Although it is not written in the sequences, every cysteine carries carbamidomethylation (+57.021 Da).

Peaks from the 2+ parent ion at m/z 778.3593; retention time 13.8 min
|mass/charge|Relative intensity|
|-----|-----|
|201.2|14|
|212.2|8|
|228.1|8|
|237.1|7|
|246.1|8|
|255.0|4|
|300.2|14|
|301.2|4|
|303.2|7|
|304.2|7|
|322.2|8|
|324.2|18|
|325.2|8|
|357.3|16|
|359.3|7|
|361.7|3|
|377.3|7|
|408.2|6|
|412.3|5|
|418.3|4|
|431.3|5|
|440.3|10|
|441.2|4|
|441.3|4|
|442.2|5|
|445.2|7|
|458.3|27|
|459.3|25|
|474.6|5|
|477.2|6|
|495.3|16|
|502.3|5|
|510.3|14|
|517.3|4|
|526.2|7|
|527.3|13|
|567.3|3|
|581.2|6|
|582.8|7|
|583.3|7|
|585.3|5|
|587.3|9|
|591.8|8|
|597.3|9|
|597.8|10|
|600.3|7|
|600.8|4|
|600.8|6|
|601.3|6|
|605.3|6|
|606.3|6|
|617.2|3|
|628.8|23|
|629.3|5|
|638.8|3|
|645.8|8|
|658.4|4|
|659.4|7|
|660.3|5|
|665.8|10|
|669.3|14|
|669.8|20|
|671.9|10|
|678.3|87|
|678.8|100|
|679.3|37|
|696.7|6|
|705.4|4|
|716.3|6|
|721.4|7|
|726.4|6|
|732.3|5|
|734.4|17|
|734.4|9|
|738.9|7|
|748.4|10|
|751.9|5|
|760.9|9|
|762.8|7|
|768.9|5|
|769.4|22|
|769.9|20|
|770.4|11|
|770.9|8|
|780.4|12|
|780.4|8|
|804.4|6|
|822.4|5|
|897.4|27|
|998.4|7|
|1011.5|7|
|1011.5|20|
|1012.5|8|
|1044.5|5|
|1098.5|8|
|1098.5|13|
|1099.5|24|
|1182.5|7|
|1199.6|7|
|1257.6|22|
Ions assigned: {"605.3": "y5", "734.4": "y6", "897.4": "y7", "1011.5": "y8", "1098.5": "y9", "1199.6": "y10", "600.3": "y10^2", "628.8": "y11^2", "678.3": "y12^2", "201.2": "b2", "300.2": "b3", "357.3": "b4", "458.3": "b5", "659.4": "b7", "822.4": "b8", "587.3": "y5-H2O", "716.3": "y6-H2O", "1182.5": "y10-NH3", "669.3": "y12-H2O^2", "440.3": "b5-H2O", "527.3": "b6-H2O", "804.4": "b8-H2O", "517.3": "a6", "769.4": "precursor-H2O^2", "441.2": "b5-H2O+i", "1012.5": "y8+i"}
Possible sequences:
1. SLVGTSNYEDDLDK, 0.99
Calculated mass: 1554.7049 Da | Explained intensity: 36% | Backbone bonds with an ion: 8 of 13 | Source protein: Vacuolar protein sorting-associated protein 20 (VPS20, Q04272) | Protein positions: 147-160 | Protein's organism: Saccharomyces cerevisiae

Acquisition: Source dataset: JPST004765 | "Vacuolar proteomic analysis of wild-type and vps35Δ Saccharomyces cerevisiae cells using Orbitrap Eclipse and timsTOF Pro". In terms of species, the sample is from Saccharomyces cerevisiae. Label-free proteomics of vacuoles isolated from wild-type and vps35Δ (retromer-deficient) Saccharomyces cerevisiae BY4741 cells harvested at stationary phase. The aim is to identify retromer cargoes that accumulate on vacuoles when retromer fails and that promote vacuolar membrane curvature linked to lipid droplet degradation. Experimental condition: strain: BY4741; material: isolated vacuoles; genotype: wild type; time: stationary phase. Digestion of the proteins employed trypsin. Fragment m/z values are accurate only to about 0.5.